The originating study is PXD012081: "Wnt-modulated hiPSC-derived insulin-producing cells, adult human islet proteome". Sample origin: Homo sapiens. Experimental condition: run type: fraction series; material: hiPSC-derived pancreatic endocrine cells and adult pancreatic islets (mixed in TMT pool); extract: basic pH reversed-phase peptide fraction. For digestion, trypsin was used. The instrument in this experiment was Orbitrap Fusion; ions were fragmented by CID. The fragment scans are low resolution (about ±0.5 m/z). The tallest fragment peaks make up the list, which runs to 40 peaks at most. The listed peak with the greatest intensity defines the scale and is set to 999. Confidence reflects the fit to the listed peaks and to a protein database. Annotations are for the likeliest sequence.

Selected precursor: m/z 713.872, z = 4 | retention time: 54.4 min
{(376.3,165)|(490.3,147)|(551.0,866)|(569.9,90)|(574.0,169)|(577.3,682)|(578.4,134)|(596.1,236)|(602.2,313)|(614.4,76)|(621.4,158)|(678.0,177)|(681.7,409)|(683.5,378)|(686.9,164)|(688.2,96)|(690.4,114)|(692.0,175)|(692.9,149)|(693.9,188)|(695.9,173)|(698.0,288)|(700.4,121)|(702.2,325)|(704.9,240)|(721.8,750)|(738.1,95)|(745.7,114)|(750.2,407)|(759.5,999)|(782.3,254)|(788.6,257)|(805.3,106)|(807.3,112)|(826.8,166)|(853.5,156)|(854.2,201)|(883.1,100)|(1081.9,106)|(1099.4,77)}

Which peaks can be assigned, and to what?
376.3 y1; 490.3 y2; 551.0 b10³⁺; 569.9 b11³⁺; 574.0 y8²⁺; 577.3 y3; 578.4 y3+i; 596.1 b6²⁺ or b12-H2O³⁺; 602.2 y9²⁺ or b12³⁺; 683.5 b14³⁺; 690.4 y4; 700.4 b4-H2O; 702.2 b8²⁺; 721.8 b15³⁺; 750.2 y16³⁺; 759.5 b16³⁺; 788.6 b17³⁺ or y5-NH3; 805.3 y5; 854.2 b11²⁺; 1081.9 b15²⁺

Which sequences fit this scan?
[+229.1629]-HTHIDK[+229.1629]PDC[+57.0215]SGPPM[+15.9949]DISNK[+229.1629]
How sure: 0.99

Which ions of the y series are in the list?
y1, y2, y3, y4, y5, y8 and y16.

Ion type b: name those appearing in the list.
b8, b10, b11, b14, b15 and b16.

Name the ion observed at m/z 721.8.
For m/z 721.8, the assignment is b15³⁺: the first 15 residues (HTHIDKPDCSGPPMD), charge 3+.

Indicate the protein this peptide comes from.
Transmembrane 9 superfamily member 2 (TM9SF2, Q99805), residues 242 to 260.